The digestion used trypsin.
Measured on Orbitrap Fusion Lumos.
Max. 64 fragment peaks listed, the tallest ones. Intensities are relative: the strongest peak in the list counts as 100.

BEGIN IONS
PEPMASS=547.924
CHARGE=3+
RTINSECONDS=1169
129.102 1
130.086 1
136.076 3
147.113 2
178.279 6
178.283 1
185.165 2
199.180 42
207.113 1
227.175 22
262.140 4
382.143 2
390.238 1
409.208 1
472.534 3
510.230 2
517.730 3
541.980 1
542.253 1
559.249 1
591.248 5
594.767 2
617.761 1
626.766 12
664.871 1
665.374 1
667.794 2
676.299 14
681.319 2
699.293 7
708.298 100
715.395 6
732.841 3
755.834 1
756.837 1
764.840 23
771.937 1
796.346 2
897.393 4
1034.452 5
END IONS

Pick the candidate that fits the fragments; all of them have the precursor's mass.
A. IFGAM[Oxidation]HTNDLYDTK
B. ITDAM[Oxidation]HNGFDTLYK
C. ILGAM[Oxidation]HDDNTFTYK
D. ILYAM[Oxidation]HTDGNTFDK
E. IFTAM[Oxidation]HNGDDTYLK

D

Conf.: firm
Peak assignments:
| m/z | ion |
|---|---|
| 708.30 | y12++ |
| 199.18 | a2+ |
| 764.84 | y13++ |
| 227.18 | b2+ |
| 676.30 | y12-CH4SO++ |
| 626.77 | y11++ |
| 699.29 | y12-H2O++ |
| 591.25 | y10++ |
| 1034.45 | y9+ |
| 897.39 | y8+ |
| 262.14 | y2+ |
| 472.53 | y12+++ |
| 732.84 | y13-CH4SO++ |
| 136.08 | Imm-Y |
| 517.73 | y9++ |
| 594.77 | y11-CH4SO++ |
| 681.32 | y6+ |
| 796.35 | y7+ |
| 147.11 | y1+ |
| 382.14 | YAM[Oxidation] internal |
| 510.23 | y13+++ |
| 409.21 | y3+ |
| 542.25 | precursor-NH3+++ |
| 390.24 | b3+ |
| 559.25 | y10-CH4SO++ |
| 617.76 | y11-H2O++ |
| 129.10 | y1-H2O+ |
| 755.83 | y13-H2O++ |
| 130.09 | y1-NH3+ |